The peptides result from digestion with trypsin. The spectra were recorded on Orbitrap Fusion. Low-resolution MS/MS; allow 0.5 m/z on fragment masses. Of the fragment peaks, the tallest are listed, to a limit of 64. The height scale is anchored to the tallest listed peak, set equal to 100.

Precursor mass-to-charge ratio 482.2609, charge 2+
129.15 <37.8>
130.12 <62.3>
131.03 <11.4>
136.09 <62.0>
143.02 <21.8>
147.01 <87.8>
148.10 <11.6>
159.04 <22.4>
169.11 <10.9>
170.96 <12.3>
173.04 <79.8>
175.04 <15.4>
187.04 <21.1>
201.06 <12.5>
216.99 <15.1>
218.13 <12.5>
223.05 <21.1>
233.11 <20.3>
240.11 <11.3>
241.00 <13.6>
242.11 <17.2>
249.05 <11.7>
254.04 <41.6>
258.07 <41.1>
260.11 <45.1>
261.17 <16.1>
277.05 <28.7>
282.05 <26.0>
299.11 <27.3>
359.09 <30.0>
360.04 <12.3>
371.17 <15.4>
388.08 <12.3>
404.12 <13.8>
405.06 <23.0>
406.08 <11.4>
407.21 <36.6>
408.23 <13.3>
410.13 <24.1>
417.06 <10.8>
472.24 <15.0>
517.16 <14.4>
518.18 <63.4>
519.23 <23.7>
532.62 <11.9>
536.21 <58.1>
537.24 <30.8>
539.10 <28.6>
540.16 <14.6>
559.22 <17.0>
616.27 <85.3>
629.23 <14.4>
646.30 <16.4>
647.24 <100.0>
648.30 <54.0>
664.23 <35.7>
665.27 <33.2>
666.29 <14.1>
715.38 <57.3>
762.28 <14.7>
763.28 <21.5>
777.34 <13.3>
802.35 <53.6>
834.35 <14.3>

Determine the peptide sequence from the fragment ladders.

Charge 2+ and m/z 482.2609 put the neutral mass of the precursor at 962.507 Da.

y ladder, read from the C-terminal end, beginning with water plus a proton (19.018):
y1 147.01: +127.99 = K/Q
y2 260.11: +113.10 = L/I
y3 407.21: +147.10 = F
y4 536.21: +129.00 = E
y5 664.23: +128.02 = K/Q
y6 777.34: +113.11 = L/I
y7 834.35: +57.01 = G
Going from the last y ion to the whole peptide (MH+): 129.16 = E

For the matched peptide, EGLQEFIK, the calculated mass is 962.507 Da. The masses do not tell L from I or K from Q, so that choice is not read from the ladders.

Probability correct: 99%
Annotation: 147.01 (y1 +K); 260.11 (y2 +I); 407.21 (y3 +F); 536.21 (y4 +E); 664.23 (y5 +Q); 777.34 (y6 +L); 834.35 (y7 +G); 187.04 (b2 +EG); 242.11 (y2-18); 646.30 (y5-18); 282.05 (b3-18); 410.13 (b4-18); 539.10 (b5-18); 159.04 (a2); 408.23 (y3 iso1)